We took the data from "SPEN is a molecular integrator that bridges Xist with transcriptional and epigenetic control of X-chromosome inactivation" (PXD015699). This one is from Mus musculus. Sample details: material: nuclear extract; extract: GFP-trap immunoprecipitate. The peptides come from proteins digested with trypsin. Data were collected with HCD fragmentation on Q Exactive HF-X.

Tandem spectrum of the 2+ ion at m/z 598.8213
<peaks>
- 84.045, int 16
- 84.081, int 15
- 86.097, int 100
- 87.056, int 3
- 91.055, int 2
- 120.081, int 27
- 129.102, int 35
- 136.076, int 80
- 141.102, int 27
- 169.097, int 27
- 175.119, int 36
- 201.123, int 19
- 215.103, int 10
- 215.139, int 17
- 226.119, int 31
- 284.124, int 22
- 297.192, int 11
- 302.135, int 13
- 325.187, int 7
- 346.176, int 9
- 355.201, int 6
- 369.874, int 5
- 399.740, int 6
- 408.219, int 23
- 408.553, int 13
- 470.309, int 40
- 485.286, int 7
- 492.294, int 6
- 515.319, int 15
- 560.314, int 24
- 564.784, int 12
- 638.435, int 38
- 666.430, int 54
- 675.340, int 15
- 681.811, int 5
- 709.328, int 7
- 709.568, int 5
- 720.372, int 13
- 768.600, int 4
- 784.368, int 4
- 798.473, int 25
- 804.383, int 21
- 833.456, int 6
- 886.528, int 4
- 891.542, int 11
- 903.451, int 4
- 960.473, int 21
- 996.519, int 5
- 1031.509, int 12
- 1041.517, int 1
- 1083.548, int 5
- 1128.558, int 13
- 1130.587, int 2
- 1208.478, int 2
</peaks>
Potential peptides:
  ISYLTQMNVK	90%
Share of listed intensity explained: 33%
Source protein: Flap endonuclease GEN homolog 1 (Gen1, Q8BMI4)
Order not shown by the fragments: T5-K10
Identified fragments: y6 = 720.372 | y7 = 833.456 | y8 = 996.519 | y9 = 1083.548 | b2 = 201.123 | y1-18 = 129.102 | b3-18 = 346.176 | immonium Q-17 = 84.045 | immonium K-17 = 84.081 | immonium L/I = 86.097 | immonium N = 87.056 | immonium Y = 136.076
Probably co-isolated: RVTIPVPAGVEDGQTVR (3+, m/z 598.67): y1 = 175.119 | b4 = 470.309 | y5 = 560.314 | b6 = 666.430 | y6 = 675.340 | y7 = 804.383 | b9 = 891.542 | y8 = 903.451 | y9 = 960.473 | y10 = 1031.509 | y11 = 1128.558